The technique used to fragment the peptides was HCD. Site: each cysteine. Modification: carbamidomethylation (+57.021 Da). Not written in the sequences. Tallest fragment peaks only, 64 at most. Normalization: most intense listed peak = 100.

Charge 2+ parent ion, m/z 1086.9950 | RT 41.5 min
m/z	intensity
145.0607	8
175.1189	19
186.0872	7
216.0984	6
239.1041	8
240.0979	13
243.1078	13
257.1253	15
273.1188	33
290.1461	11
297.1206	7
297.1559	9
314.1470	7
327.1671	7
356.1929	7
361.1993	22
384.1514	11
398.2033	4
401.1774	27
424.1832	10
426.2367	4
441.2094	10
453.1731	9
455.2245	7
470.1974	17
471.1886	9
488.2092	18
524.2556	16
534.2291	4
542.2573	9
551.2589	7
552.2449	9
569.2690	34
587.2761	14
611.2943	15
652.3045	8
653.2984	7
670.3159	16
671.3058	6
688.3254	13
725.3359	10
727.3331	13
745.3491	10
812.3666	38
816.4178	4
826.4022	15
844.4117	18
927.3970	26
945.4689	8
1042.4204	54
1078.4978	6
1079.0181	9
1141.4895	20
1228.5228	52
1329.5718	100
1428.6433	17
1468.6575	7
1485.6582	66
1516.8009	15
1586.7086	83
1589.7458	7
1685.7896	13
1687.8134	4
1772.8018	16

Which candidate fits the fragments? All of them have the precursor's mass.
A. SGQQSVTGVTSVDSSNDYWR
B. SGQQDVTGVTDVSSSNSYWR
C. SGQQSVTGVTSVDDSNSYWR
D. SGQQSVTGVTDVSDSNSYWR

SGQQSVTGVTSVDDSNSYWR, choice C. Per candidate, the matched b and y ions number 22 for A, 10 for B, 25 for C and 23 for D.

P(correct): 99%
Interpreted peaks: 145.0607 [b2]; 175.1189 [y1]; 186.0872 [internal-GQ]; 216.0984 [internal-QS]; 257.1253 [internal-QQ]; 273.1188 [b3]; 314.1470 [internal-GQQ]; 361.1993 [y2]; 384.1514 [b4-NH3]; 401.1774 [b4]; 470.1974 [b5-H2O]; 471.1886 [b5-NH3]; 488.2092 [b5]; 524.2556 [y3]; 569.2690 [b6-H2O]; 587.2761 [b6]; 611.2943 [y4]; 670.3159 [b7-H2O]; 671.3058 [b7-NH3]; 688.3254 [b7]; 725.3359 [y5]; 727.3331 [b8-H2O]; 745.3491 [b8]; 812.3666 [y6]; 816.4178 [a9]; 826.4022 [b9-H2O]; 844.4117 [b9]; 927.3970 [y7]; 945.4689 [b10]; 1042.4204 [y8]; 1141.4895 [y9]; 1228.5228 [y10]; 1329.5718 [y11]; 1428.6433 [y12]; 1485.6582 [y13]; 1586.7086 [y14]; 1685.7896 [y15]; 1772.8018 [y16]